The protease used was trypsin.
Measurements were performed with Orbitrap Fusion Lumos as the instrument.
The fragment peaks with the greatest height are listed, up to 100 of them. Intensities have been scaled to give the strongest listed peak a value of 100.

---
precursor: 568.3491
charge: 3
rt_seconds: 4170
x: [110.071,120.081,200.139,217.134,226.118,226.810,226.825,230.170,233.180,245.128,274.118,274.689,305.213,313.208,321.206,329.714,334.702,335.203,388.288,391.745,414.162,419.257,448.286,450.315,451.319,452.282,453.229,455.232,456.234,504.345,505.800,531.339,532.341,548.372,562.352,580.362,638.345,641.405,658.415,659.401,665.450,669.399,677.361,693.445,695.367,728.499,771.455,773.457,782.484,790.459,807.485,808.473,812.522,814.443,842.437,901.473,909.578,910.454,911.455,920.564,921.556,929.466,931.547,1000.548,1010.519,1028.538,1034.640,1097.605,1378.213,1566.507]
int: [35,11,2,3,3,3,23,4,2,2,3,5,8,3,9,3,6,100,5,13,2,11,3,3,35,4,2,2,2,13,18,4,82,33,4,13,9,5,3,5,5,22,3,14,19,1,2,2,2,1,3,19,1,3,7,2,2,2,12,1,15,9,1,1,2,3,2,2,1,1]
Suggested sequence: [TMTpro]-GGIHIIDLQ[Deamidated]K[TMTpro], 99%
Formula: C65[13C]14H133N15[15N]4O21
Calculated mass: 1702.0275 Da
Error: -1.2 ppm
Intensity explained: 63%
Bonds covered: 8 of 9
Taxon: Bdellovibrio bacteriovorus
Neutral mass: 1702.025 Da
Assignments:
  110.071 imm(H)
  305.213 cleaved tag
  335.203 b4++
  391.745 b5++
  419.257 b2
  448.286 b6++
  451.319 y1
  504.345 a3
  505.800 b7++
  532.341 b3
  562.352 y2-H2O
  580.362 y2
  641.405 a4
  669.399 b4
  693.445 y3
  782.484 b5
  790.459 y4-H2O
  808.473 y4
  921.556 y5
  1034.640 y6